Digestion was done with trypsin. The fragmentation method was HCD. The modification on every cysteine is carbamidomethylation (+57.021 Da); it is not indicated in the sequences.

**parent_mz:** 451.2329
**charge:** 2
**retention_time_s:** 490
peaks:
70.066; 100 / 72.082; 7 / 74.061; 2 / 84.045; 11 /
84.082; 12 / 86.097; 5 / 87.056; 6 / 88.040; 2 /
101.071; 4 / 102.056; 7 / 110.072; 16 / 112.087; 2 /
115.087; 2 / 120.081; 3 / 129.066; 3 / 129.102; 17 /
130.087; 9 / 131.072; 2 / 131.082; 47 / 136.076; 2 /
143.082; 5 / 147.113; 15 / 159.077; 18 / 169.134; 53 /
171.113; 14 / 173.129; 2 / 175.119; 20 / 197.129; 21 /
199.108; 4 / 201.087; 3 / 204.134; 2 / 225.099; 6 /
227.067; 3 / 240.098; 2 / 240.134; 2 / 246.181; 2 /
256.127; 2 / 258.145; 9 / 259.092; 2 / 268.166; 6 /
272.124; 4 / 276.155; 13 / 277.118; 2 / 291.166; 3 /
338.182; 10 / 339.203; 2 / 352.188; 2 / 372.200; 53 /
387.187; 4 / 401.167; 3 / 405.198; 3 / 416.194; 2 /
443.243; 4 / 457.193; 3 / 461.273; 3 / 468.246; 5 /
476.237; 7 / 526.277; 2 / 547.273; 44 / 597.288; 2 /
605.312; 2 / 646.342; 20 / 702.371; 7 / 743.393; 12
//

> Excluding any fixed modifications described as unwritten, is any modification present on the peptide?
No, there is none to report.

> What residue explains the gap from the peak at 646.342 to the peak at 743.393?
The gap comes to 97.051. The residue that fits is proline (P), residue mass 97.053.

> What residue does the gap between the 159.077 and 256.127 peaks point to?
The gap equals 97.050 and corresponds to proline (P), which has a residue mass of 97.053.

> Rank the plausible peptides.
#1 SAPVAAEEK 0.90

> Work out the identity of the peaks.
70.07: P immonium, 72.08: V immonium, 84.05: E-H2O immonium, 84.08: K-NH3 immonium, 102.06: E immonium, 115.09: AA-CO internal, 129.10: y1-H2O, 130.09: y1-NH3, 131.08: a2, 143.08: AA internal, 147.11: y1, 159.08: b2, 169.13: PV-CO internal, 171.11: VA internal, 197.13: PV internal, 201.09: AE internal, 256.13: b3, 258.15: y2-H2O, 259.09: EE internal, 268.17: APV internal, 272.12: AAE internal, 276.16: y2, 339.20: APVA internal, 372.20: y7^2, 387.19: y3-H2O, 401.17: AAEE internal, 405.20: y3, 468.25: PVAAE internal, 476.24: y4, 547.27: y5, 597.29: PVAAEE internal, 646.34: y6, 743.39: y7

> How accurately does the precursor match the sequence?
Using the theoretical m/z of 451.2349, one obtains an error of -4.4 ppm.